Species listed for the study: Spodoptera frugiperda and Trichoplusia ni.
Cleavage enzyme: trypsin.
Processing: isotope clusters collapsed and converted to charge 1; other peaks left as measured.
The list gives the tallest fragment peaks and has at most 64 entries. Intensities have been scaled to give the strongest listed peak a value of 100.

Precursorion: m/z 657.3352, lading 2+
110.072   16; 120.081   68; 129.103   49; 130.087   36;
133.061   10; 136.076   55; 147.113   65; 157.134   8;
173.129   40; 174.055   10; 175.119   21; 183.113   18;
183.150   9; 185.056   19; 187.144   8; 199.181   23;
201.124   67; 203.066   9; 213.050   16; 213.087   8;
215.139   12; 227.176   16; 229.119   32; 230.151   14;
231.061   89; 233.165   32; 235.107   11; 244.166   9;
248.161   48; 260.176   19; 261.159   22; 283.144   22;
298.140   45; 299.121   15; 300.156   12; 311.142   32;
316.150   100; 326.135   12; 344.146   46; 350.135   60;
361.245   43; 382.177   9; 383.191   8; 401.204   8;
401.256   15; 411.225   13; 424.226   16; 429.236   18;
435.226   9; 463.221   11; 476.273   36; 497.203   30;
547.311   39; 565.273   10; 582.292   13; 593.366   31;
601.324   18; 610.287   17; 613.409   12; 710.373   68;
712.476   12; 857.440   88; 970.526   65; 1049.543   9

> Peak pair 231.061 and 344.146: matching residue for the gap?
Subtraction gives 113.085, which matches the residue mass of leucine or isoleucine (L/I) (113.084).

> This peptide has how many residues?
Residue count: 11.

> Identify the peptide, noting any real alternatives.
DN[Deamidated]LLFYADLTK (firm, 98%)

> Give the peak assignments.
120.081 (F immonium), 129.103 (y1-H2O), 130.087 (y1-NH3), 136.076 (Y immonium), 147.113 (y1), 187.144 (int LT-CO), 199.181 (int LL-CO), 201.124 (int N[Deamidated]L-CO), 203.066 (a2), 213.050 (b2-H2O), 215.139 (int LT), 227.176 (int LL), 229.119 (int N[Deamidated]L), 230.151 (y2-H2O), 231.061 (b2), 233.165 (int LF-CO), 235.107 (int YA), 248.161 (y2), 261.159 (int LF), 283.144 (int FY-CO), 300.156 (int ADL), 311.142 (int FY), 316.150 (a3), 326.135 (b3-H2O), 344.146 (b3), 350.135 (int YAD), 361.245 (y3), 382.177 (int FYA), 401.204 (int ADLT), 424.226 (int LFY), 463.221 (int YADL), 476.273 (y4), 497.203 (int FYAD), 547.311 (y5), 710.373 (y6), 857.440 (y7), 970.526 (y8)

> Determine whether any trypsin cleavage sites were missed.
Zero.

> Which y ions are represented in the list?
y1, y2, y3, y4, y5, y6, y7 and y8.